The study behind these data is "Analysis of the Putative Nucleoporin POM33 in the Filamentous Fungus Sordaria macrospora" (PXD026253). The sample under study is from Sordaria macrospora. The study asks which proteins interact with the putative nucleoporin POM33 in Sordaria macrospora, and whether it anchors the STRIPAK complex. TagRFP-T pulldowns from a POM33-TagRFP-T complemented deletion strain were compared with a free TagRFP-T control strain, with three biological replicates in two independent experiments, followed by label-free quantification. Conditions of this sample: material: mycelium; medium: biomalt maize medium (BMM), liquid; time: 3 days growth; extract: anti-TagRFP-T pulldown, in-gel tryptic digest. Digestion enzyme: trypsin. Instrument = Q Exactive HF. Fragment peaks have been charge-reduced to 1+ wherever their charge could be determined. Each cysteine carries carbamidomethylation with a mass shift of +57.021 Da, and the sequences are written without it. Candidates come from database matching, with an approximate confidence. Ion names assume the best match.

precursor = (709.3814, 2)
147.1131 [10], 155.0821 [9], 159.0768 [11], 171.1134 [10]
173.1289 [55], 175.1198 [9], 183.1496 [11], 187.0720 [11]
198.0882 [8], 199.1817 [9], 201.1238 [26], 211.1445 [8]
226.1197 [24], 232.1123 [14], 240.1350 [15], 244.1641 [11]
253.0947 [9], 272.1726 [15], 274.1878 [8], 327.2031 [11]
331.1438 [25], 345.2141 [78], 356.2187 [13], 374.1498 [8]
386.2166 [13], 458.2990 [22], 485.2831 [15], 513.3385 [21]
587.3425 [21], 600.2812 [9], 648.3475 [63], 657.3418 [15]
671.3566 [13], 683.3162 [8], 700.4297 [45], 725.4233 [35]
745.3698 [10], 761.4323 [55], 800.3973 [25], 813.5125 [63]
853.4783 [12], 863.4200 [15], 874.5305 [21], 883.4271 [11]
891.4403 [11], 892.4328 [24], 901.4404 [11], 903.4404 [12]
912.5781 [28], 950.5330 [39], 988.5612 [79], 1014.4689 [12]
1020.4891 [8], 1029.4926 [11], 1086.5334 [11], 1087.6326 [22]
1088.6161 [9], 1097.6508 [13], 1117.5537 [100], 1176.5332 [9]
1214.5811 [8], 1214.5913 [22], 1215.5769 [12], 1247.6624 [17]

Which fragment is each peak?
y1 +R	175.1198
y2 +P	272.1726
y3 +N	386.2166
y4 +V	485.2831
y5 +Y	648.3475
y6 +I	761.4323
y8 +NL	988.5612
y9 +V	1087.6326
y10 +C	1247.6624
b2 +GI	171.1134
b3 +C	331.1438
b6 +VNL	657.3418
internal VNL	327.2031
internal CVN	374.1498

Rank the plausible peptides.
1) GICVNLIYVNPR	firm

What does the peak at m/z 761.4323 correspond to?
The ion y6 gives the peak at m/z 761.4323; it corresponds to the last 6 residues (IYVNPR), charge 1+.

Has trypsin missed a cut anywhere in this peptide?
None present.

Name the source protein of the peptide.
Fatty acid synthase subunit beta (SMACR_00840, A0A8S8ZKQ6), residues 658 to 669.

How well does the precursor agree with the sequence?
The theoretical m/z is 709.3847, which gives an error of -4.6 ppm.